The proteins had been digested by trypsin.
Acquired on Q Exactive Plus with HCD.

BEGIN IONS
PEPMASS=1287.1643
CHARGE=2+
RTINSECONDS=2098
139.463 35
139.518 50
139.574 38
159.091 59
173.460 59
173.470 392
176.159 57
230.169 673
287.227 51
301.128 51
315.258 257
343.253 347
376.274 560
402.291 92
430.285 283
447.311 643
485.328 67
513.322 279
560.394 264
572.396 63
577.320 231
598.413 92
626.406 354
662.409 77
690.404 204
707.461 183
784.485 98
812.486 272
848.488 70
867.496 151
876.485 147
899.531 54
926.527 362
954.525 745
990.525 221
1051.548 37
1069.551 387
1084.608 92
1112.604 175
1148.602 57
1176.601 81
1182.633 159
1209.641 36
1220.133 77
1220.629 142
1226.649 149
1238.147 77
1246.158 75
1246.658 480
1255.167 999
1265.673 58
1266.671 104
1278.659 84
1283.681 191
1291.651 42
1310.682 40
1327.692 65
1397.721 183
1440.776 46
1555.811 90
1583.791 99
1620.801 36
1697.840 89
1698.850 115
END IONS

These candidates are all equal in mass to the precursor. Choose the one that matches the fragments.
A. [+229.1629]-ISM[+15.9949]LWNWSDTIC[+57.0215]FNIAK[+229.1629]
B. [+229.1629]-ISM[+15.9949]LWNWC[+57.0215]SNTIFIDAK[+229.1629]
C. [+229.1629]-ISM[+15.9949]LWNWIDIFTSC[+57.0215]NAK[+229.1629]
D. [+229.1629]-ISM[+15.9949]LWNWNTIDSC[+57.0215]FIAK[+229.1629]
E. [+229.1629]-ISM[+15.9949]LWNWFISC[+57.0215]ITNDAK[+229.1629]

Option D: [+229.1629]-ISM[+15.9949]LWNWNTIDSC[+57.0215]FIAK[+229.1629]. Matched b and y ions per candidate: 14 for A, 12 for B, 12 for C, 19 for D and 12 for E.

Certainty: 99%
Assignments: 1255.167 = parent-64^2; 954.525 = y6; 230.169 = intact tag; 447.311 = y2; 376.274 = y1; 1069.551 = y7; 926.527 = b6-64; 626.406 = b4-64; 343.253 = b1; 430.285 = b2; 513.322 = b3-64; 812.486 = b5-64; 560.394 = y3; 315.258 = a1; 577.320 = b3; 990.525 = b6; 690.404 = b4; 1283.681 = y9; 707.461 = y4; 1397.721 = y10; 1112.604 = b7-64; 1182.633 = y8; 867.496 = y5; 1226.649 = b8-64; 876.485 = b5; 1698.850 = y12 isotope; 1583.791 = y11; 402.291 = a2; 1555.811 = b11-64; 1697.840 = y12; 1278.659 = parent-17^2; 1176.601 = b7; 662.409 = a4; 848.488 = a5; 1327.692 = b9-64; 159.091 = immonium W; 1265.673 = y9-18; 1148.602 = a7; 301.128 = WN internal; 1440.776 = b10-64; 1051.548 = y7-18